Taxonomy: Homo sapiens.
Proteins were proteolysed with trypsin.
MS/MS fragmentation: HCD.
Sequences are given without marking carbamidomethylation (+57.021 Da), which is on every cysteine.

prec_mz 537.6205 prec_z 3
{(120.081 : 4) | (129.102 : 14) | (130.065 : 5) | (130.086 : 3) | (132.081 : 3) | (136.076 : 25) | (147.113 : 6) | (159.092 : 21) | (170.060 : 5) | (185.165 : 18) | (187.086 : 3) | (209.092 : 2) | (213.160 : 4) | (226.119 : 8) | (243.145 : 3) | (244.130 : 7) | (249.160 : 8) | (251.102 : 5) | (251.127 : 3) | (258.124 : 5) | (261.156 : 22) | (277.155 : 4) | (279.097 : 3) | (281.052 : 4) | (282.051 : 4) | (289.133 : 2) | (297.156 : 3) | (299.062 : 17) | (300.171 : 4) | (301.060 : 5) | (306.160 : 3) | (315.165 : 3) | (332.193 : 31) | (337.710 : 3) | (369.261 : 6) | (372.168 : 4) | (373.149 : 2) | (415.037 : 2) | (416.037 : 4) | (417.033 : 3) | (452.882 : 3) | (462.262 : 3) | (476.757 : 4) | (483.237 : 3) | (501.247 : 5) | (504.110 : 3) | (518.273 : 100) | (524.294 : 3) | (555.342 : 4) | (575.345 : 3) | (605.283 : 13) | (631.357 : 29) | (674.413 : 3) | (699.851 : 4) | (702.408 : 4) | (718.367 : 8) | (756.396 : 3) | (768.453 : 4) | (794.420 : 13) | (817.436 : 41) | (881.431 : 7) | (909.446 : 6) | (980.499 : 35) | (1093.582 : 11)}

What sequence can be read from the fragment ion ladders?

For the precursor at m/z 537.6205 in charge state 3+, the neutral mass is 1609.840 Da.

y ions in order from the C-terminus, measured from water plus a proton (19.018):
y1 147.113: +128.095 = K
y2 261.156: +114.043 = N
y3 332.193: +71.037 = A
y4 518.273: +186.080 = W
y5 631.357: +113.084 = L/I
y6 794.420: +163.063 = Y
y7 909.446: +115.026 = D
Spacing between the final y ion and MH+: 701.40 = a stretch that the mass alone does not identify

b series, reading in from the N-terminus, initial value a proton (1.007):
b2 213.160: +212.153 = possibly L/I + V
b3 369.261: +156.101 = R
b4 555.342: +186.081 = W
b5 702.408: +147.066 = F
b6 817.436: +115.028 = D
b7 980.499: +163.063 = Y
b8 1093.582: +113.083 = L/I

That gives {212.153}RWFDYLWANK; these steps do not settle the rest. Leu and Ile weigh the same, so both are written L.

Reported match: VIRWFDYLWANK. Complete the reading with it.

- VI: calculated 212.152, observed 212.153
Calculated mass 1609.841 Da; observed 1609.840 Da.

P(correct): 99%
Labelled peaks: 518.273: y4, 817.436: b6, 980.499: b7, 332.193: y3, 631.357: y5, 136.076: imm. Y, 261.156: y2, 159.092: imm. W, 185.165: a2, 129.102: y1-H2O, 605.283: RWFD internal, 794.420: y6, 1093.582: b8, 249.160: YL-CO internal, 244.130: y2-NH3, 147.113: y1, 369.261: b3, 909.446: y7, 251.102: DY-CO internal, 501.247: y4-NH3, 258.124: WA internal, 699.851: y10 2+, 120.081: imm. F, 702.408: b5, 213.160: b2, 555.342: b4, 300.171: LW internal, 372.168: WAN internal, 277.155: YL internal, 243.145: y2-H2O, 756.396: y11 2+, 279.097: DY internal, 130.086: y1-NH3, 251.127: y4-NH3 2+, 315.165: y3-NH3, 674.413: a5